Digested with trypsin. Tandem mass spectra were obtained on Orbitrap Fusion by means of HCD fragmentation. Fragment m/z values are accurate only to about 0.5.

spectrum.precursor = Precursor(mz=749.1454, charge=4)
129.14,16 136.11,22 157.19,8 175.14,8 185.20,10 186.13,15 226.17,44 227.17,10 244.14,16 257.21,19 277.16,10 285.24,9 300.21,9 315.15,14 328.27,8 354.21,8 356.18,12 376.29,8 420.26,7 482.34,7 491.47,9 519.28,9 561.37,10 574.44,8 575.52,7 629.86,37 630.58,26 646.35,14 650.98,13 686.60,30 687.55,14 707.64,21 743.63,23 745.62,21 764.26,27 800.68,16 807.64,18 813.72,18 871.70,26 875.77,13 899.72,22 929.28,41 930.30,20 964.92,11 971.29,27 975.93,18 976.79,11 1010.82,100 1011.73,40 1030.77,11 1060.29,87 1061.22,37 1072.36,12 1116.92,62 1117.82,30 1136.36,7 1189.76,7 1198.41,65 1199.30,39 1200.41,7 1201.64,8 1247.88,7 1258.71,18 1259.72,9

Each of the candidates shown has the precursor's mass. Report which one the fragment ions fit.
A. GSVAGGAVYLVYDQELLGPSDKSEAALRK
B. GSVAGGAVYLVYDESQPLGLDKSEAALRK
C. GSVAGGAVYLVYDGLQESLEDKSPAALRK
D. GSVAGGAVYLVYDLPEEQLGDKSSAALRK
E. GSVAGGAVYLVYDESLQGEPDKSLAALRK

(A)
Number of matched b and y ions: 17 for A, 12 for B, 12 for C, 11 for D and 10 for E.

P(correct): 99%
Marked peaks: y1-H2O (129.14), immonium Y (136.11), b3-H2O (226.17), b3 (244.14), y2-H2O (285.24), b4 (315.15), b5-H2O (354.21), b7-H2O (482.34), y12(2+) (629.86), y13(2+) (686.60), y15(2+) (807.64), y16(2+) (871.70), y17(2+) (929.28), y18(2+) (1010.82), y19(2+) (1060.29), y20(2+) (1116.92), y21(2+) (1198.41), y11 (1201.64), y22(2+) (1247.88), y12 (1258.71), y12 iso1 (1259.72)